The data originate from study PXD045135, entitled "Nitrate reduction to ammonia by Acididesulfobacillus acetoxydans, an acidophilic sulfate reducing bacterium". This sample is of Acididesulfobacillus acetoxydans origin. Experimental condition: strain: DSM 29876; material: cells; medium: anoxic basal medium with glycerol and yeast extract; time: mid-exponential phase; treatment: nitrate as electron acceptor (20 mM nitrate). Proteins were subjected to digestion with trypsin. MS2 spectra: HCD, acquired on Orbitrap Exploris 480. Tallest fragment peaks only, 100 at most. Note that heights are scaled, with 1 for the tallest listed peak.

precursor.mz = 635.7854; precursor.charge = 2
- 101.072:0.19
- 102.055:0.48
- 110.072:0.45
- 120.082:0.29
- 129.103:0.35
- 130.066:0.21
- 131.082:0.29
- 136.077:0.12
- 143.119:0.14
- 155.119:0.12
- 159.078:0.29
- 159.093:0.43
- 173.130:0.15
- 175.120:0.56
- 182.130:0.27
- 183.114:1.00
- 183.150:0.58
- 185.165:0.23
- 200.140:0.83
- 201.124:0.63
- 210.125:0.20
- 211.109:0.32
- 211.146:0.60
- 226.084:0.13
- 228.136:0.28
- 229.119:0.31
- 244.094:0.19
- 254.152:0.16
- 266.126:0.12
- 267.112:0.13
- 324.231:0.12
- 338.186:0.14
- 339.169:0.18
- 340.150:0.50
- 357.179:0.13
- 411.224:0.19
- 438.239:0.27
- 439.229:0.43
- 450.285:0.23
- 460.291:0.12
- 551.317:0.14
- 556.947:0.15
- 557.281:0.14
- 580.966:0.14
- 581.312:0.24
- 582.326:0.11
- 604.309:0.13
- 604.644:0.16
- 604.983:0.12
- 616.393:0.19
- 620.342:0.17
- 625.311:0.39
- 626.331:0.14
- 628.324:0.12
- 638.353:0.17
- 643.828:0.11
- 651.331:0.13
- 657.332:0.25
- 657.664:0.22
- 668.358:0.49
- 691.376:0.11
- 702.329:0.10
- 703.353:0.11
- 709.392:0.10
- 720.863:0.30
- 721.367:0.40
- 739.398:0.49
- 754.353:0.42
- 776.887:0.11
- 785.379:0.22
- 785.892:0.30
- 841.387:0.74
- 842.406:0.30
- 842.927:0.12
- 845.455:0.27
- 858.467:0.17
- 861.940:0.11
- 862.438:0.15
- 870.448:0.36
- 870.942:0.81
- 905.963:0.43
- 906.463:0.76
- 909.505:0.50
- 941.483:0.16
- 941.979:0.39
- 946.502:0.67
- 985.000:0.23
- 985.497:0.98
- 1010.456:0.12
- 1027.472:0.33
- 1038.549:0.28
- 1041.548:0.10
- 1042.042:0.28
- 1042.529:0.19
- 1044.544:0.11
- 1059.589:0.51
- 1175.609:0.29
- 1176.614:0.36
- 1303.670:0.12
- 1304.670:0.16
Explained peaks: 102.055 -> a1, 136.077 -> immonium Y, 159.093 -> immonium W, 175.120 -> y1, 226.084 -> b2-H2O, 244.094 -> b2, 338.186 -> y2, 439.229 -> y3, 625.311 -> y4, 754.353 -> y5, 841.387 -> y6, 1010.456 -> y7-NH3, 1027.472 -> y7
Best match: ENWSEWTYR
Match probability: 99%
Close rivals: -
Modifications: none; Calculated mass: 1269.5415 Da; Precursor error: +11.6 ppm; Bonds covered: 7 of 8; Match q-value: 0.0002; Residues the ladder does not order: E1-N2
Another precursor seems to contribute: QVEVLSAAGLEHQHEGLASMFKR, 4+, precursor 635.08. Ions: 228.136 -> b2, 357.179 -> b3, 450.285 -> y3, 668.358 -> y5, 739.398 -> y6, 909.505 -> y8, 1038.549 -> y9, 1175.609 -> y10, 1303.670 -> y11